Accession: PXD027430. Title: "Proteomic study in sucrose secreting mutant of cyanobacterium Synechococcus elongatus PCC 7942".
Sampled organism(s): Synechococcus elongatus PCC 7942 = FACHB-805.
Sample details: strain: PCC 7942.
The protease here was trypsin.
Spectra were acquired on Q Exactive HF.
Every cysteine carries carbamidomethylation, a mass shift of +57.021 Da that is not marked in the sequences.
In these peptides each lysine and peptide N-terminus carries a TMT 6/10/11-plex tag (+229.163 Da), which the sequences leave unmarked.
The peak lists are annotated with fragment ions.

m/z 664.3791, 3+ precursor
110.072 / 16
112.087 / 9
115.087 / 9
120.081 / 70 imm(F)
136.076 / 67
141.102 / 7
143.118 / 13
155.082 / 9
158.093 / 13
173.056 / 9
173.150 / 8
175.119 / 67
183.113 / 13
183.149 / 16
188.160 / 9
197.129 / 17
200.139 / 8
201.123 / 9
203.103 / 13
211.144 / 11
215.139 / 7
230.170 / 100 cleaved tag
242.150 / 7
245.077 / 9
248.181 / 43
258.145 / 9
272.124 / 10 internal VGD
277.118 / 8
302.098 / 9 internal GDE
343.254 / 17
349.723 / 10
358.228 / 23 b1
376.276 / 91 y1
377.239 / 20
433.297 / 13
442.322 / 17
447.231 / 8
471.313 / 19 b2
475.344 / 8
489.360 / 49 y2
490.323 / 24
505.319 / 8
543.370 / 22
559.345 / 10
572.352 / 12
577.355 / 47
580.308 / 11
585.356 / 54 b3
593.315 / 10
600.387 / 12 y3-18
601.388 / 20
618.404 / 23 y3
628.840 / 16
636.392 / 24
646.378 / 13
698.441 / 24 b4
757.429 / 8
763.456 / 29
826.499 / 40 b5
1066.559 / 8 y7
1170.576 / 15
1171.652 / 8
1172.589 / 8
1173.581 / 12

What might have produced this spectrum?
QLNLQVGDEFEIK
Estimated probability: 0.99

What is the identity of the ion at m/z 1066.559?
The ion y7 gives the peak at m/z 1066.559; it corresponds to the last 7 residues (GDEFEIK), charge 1+.

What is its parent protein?
Transcriptional regulator AbrB (Synpcc7942_1969, Q31LS0), residues 93 to 105.

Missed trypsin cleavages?
Zero missed sites.

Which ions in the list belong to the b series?
b1, b2, b3, b4 and b5.